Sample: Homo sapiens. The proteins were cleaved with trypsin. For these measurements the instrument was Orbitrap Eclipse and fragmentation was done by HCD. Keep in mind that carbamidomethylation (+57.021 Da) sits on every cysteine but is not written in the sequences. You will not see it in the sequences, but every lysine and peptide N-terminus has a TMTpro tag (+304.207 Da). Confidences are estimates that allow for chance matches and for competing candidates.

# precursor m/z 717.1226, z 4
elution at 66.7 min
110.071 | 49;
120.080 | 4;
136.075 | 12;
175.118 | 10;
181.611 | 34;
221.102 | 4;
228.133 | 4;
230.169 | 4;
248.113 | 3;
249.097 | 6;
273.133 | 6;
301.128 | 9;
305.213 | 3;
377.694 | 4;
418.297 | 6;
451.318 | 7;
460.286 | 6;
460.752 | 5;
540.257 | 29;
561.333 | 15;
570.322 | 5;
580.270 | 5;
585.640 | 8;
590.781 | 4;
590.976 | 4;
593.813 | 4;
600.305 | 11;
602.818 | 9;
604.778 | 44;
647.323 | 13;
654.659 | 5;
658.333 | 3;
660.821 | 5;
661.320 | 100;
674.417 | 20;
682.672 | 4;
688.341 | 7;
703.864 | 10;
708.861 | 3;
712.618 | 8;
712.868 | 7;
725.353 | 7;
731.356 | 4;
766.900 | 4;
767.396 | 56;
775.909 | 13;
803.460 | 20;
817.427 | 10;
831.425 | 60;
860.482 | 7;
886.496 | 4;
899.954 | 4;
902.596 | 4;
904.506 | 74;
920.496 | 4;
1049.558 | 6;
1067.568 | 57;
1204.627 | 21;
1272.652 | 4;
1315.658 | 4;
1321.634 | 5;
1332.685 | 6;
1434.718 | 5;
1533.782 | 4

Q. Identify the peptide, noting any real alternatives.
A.
1. CDRDLDELIVQHYTELTTAIR	very strong

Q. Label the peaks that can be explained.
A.
ion	m/z
b8++	661.320
y8+	904.506
b11++	831.425
y9+	1067.568
b10++	767.396
immonium H	110.071
b7++	604.778
b6++	540.257
y10+	1204.627
y7+	803.460
y6+	674.417
y5+	561.333
immonium Y	136.075
b12+++	600.305
y1+	175.118
y10++	602.818
HY internal	301.128
precursor-H2O++++	712.618
precursor-NH3++++	712.868
b14+++	688.341
HY-CO internal	273.133
y9-H2O+	1049.558
y4+	460.286
y11+	1332.685
b9+	1434.718
b2+	580.270
b13+++	654.659
b8+	1321.634
y11-NH3+	1315.658
b15+++	731.356
y8-H2O+	886.496
y10-H2O++	593.813
b12++	899.954
VQ internal	228.133
b10+	1533.782
tag ion	305.213
b9-H2O++	708.861
y11-NH3++	658.333

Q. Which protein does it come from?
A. Exocyst complex component 4 (EXOC4, Q96A65), residues 54 to 74.